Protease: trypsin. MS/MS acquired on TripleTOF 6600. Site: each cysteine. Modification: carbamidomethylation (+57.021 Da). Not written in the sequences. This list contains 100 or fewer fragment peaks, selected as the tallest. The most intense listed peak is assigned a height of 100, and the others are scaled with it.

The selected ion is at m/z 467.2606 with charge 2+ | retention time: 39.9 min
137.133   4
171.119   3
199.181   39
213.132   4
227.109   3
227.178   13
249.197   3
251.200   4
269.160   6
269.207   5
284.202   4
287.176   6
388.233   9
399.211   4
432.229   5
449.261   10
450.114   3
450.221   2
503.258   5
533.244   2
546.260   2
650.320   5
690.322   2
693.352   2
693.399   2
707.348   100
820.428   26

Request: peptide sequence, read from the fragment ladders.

Precursor at m/z 467.2606 and 2+, hence neutral mass 932.507 Da.

Beginning at water plus a proton (19.018), read the y ions from the C-terminus:
y(n) 388.233: +369.215 = residues not identified by this step
y(n) 503.258: +115.025 = D
y(n) 650.320: +147.062 = F
y(n) 707.348: +57.028 = G
y(n) 820.428: +113.080 = L/I
What is left from the last y ion to MH+: 113.09 = L/I

b series, read from the N-terminus, starting from a proton (1.007):
b2 227.178: +226.171 = possibly L/I + L/I
b3 284.202: +57.024 = G

Reading, N- to C-terminus: LLGFD(369.215 Da) (unresolved stretches are given as masses). Any L could be I.

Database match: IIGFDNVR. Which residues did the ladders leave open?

369.215 Da is NVR, whose residues add up to 369.212.
Peptide mass: 932.508 Da (calculated).

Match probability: 99%
Assignments:
y3 388.23
y4 503.26
y5 650.32
y6 707.35
y7 820.43
b2 227.18
b3 284.20
y6-17 690.32
a2 199.18